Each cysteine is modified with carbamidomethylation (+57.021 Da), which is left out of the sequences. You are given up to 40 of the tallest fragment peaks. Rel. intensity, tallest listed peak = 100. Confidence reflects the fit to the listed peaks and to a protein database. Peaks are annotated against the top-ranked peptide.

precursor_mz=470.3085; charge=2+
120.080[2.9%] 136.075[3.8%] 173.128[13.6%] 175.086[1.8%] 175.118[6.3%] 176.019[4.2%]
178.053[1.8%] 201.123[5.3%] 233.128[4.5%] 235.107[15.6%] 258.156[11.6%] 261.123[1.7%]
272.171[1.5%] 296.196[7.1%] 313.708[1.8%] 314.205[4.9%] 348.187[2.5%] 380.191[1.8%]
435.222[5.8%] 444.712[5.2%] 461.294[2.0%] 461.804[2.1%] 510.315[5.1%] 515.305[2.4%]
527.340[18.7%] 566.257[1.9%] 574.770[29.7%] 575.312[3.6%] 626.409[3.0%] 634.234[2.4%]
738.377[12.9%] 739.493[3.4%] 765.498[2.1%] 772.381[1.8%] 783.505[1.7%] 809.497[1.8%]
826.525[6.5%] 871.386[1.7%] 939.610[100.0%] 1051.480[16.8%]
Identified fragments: {"173.128": "a2", "175.118": "y1", "201.123": "b2", "296.196": "b3-H2O", "313.708": "y5++", "314.205": "b3", "510.315": "y4-NH3", "527.340": "y4", "626.409": "y5", "739.493": "y6", "765.498": "b7", "809.497": "y7-NH3", "826.525": "y7", "939.610": "parent"}
ID: LSIVPVRR 0.99
Theoretical neutral mass: 938.6025 Da | Intensity explained: 56% | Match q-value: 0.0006 | Observed mass: 938.602 Da | Order taken from the database: P5-R7

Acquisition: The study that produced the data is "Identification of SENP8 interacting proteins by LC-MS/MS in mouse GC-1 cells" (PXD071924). The sample was sourced from Mus musculus. Experimental condition: strain: GC-1 spermatogonial cell line; material: cell lysate; genotype: Flag-SENP8 overexpression; extract: anti-Flag immunoprecipitation, in-gel digest. Digestion enzyme: trypsin. Instrument for these spectra: Orbitrap Fusion Lumos. Fragment peaks have been charge-reduced to 1+ wherever their charge could be determined.